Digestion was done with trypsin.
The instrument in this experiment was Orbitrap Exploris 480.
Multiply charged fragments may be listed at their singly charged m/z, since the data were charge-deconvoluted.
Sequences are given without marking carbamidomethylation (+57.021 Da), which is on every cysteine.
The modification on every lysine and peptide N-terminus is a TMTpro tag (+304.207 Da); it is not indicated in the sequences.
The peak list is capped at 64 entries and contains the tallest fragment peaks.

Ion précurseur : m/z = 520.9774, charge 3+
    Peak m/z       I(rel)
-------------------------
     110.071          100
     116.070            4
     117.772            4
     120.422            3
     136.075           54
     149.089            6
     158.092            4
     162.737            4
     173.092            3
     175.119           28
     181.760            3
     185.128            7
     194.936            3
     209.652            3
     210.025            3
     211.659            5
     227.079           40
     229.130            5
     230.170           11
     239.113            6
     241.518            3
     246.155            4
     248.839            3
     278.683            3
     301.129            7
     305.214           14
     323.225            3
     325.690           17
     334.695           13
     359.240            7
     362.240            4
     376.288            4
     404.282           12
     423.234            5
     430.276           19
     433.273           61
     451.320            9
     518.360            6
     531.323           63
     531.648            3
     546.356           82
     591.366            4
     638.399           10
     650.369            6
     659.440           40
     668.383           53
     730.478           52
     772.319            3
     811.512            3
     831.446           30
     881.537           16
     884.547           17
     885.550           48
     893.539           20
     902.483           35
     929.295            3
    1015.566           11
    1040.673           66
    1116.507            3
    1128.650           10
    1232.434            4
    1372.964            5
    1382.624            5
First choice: QLLAYHTALAR [99%]
Molecular formula: C65[13C]7H118N18[15N]2O18
Calculated monoisotopic mass: 1559.9109 Da
Matched intensity: 70%
Bond coverage: 10 of 10
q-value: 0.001
Neutral mass: 1559.910 Da
Termini: one end was not made by the enzyme
Fragment assignments: immonium H 110.07, immonium Y 136.08, y1-NH3 158.09, int(TA) 173.09, y1 175.12, int(LA) 185.13, y2-NH3 229.13, int(HT) 239.11, y2 246.16, int(YH) 301.13, intact tag 305.21, y6-H2O 2+ 325.69, y6 2+ 334.70, y3 359.24, int(HTAL) 423.23, y4 430.28, b1 433.27, a2 518.36, y5 531.32, b2 546.36, y6-H2O 650.37, b3 659.44, y6 668.38, b4 730.48, y7 831.45, b5 893.54, y8 902.48, y9 1015.57, y10 1128.65